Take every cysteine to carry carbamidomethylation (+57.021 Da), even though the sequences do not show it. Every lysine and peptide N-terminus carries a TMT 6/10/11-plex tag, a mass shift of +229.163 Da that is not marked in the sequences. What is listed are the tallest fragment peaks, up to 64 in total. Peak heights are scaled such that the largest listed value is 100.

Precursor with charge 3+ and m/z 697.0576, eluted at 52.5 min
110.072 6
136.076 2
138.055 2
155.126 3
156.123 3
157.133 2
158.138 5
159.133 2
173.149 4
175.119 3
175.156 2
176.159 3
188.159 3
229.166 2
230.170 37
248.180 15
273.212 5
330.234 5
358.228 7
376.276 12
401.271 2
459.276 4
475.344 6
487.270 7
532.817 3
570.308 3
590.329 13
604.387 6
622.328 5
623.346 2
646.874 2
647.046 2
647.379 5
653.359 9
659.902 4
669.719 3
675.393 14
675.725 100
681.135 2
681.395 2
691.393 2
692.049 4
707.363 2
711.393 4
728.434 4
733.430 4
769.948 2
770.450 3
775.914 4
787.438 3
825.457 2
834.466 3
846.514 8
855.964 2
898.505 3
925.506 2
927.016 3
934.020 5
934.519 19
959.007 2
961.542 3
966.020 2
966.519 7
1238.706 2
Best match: QEM[Oxidation]HKDLEEVK
How sure: high
Not ruled out: nothing close
Molecular formula: C82[13C]12H156N19[15N]3O28S
Calculated mass: 2088.1494 Da
Precursor error: +0.8 ppm
Intensity explained: 54%
Bond coverage: 10 of 10
Protein's organism: Bos taurus
Residues whose order the peaks leave open: none
Fragment assignments: {"110.072": "imm H", "230.170": "intact tag", "330.234": "a1", "358.228": "b1", "376.276": "y1", "459.276": "a2", "475.344": "y2", "487.270": "b2", "570.308": "b3-CH4SO", "604.387": "y3", "622.328": "b6^2+", "659.902": "y7^2+", "675.725": "precursor-CH4SO^3+", "707.363": "b4-CH4SO", "728.434": "y8^2+", "733.430": "y4", "846.514": "y5", "961.542": "y6"}

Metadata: Species: Bos taurus. The proteins were cleaved with trypsin. Mass spectrometer: Q Exactive.